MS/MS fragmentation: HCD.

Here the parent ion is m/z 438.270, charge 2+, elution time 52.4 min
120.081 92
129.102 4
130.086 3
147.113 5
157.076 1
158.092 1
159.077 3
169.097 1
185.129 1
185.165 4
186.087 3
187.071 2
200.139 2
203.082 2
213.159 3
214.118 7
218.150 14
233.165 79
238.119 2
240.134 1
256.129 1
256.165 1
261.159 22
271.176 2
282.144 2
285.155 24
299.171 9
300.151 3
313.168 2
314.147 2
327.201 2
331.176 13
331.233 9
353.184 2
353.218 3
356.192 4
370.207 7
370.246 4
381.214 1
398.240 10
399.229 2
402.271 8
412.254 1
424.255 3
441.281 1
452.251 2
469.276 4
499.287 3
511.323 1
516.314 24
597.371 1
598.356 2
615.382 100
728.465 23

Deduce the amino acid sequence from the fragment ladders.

Precursor: m/z 438.270; charge: 2+; neutral mass: 874.525 Da.

y-ion series, C-terminus onward, starting at 19.018 (water plus a proton):
y1 147.113: +128.095 = K
y2 218.150: +71.037 = A
y3 331.233: +113.083 = L/I
y4 402.271: +71.038 = A
y5 516.314: +114.043 = N
y6 615.382: +99.068 = V
y7 728.465: +113.083 = L/I
Mass difference, last y ion to MH+: 147.07 = F

Match: FLVNALAK, calculated mass 874.528 Da. The masses do not tell L from I, so that choice is not read from the ladders.

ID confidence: near certain
Peak identities:
F immonium	120.08
y_1-H2O	129.10
y_1-NH3	130.09
y_1	147.11
int. NA-CO	158.09
int. AL	185.13
int. LV-CO	185.17
int. NA	186.09
y_2-H2O	200.14
int. LV	213.16
int. VN	214.12
y_2	218.15
a_2	233.17
int. ALA	256.17
b_2	261.16
int. VNA	285.16
int. NAL	299.17
int. LVN	327.20
y_3	331.23
int. NALA	370.21
int. LVNA	398.24
y_4	402.27
y_5-NH3	499.29
y_5	516.31
y_6-NH3	598.36
y_6	615.38
y_7	728.47